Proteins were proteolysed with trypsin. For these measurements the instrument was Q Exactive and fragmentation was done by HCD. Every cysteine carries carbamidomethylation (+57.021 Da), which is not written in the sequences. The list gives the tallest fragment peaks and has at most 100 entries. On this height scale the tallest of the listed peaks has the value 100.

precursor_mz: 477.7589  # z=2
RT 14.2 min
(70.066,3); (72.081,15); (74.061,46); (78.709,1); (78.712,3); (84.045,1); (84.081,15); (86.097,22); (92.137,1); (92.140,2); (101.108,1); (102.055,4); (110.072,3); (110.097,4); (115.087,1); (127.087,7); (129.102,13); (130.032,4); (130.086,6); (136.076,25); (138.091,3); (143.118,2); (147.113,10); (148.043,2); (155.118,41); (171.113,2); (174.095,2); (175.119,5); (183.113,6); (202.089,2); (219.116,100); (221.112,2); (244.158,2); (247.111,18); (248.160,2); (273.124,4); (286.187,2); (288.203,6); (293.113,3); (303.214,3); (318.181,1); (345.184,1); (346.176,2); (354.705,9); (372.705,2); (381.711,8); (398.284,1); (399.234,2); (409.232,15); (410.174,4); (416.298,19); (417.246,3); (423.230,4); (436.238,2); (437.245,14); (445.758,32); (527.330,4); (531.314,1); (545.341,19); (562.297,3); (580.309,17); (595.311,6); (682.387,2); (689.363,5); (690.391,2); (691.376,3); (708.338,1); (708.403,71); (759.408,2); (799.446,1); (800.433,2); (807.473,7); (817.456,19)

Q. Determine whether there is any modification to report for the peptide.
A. Yes, it has oxidation on M1.

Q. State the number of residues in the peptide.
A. 7 residues in total.

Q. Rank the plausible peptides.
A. M(ox)VYELRK
How sure: 99%

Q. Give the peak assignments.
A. immonium V = 72.081; immonium E-H2O = 84.045; immonium K-NH3 = 84.081; immonium L/I = 86.097; immonium K = 101.108; immonium E = 102.055; y1-H2O = 129.102; y1-NH3 = 130.086; immonium Y = 136.076; y1 = 147.113; b2-CH4SO = 183.113; a2 = 219.116; b2 = 247.111; y2-NH3 = 286.187; int. YE = 293.113; y2 = 303.214; b3-CH4SO = 346.176; y5(2+) = 354.705; y3-H2O = 398.284; int. ELR = 399.234; b3 = 410.174; y3 = 416.298; precursor-CH4SO(2+) = 445.758; y4-H2O = 527.330; y4 = 545.341; int. YELR = 562.297; y5-H2O = 690.391; y5-NH3 = 691.376; y5 = 708.403; y6 = 807.473